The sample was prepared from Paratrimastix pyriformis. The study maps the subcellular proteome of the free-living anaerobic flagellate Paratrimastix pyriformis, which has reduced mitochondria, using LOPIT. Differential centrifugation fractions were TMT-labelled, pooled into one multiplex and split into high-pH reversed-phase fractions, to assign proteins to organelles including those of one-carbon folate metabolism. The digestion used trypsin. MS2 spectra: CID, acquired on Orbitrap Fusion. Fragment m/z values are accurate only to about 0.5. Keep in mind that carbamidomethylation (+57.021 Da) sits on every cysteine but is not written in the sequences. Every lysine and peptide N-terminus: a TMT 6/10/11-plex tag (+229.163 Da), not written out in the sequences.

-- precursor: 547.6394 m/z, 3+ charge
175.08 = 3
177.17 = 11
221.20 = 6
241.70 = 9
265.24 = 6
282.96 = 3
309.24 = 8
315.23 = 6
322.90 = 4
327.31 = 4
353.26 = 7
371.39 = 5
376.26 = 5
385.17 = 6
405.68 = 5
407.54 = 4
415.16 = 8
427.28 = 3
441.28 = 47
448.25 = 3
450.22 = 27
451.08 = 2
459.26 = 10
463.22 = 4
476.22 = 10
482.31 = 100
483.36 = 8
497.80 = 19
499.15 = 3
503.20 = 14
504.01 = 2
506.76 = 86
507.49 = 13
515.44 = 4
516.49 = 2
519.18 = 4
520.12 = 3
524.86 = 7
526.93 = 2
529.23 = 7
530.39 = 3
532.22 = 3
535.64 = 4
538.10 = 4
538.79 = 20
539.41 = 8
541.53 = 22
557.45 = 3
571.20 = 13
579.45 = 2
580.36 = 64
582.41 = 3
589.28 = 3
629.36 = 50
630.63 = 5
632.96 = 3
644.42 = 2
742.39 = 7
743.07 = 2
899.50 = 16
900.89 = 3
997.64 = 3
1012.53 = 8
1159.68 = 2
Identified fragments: y1+ 175.08, y4++ 241.70, y5++ 315.23, y3+ 385.17, b6-H2O++ 405.68, b6++ 415.16, b7-H2O++ 441.28, a2+ 448.25, b7++ 450.22, b2+ 476.22, y4+ 482.31, y4+ isotope 483.36, b8-H2O++ 497.80, b8++ 506.76, a3+ 519.18, b3-H2O+ 529.23, b3-H2O+ isotope 530.39, y10-H2O++ 538.79, parent-H2O+++ 541.53, b9-H2O++ 571.20, b9++ 580.36, y5+ 629.36, b4+ 644.42, y6+ 742.39, b7+ 899.50, y9+ 997.64, b8+ 1012.53, b9+ 1159.68
Peptide matches:
- DMAPPSALFPPIR, 99%
Modifications: only the fixed ones; Calculated monoisotopic mass: 1639.8959 Da; Intensity explained: 76%; Precursor neutral mass: 1639.896 Da; Residues the ladder does not order: D1-M2, A3-P4, P5-S6, P11-I12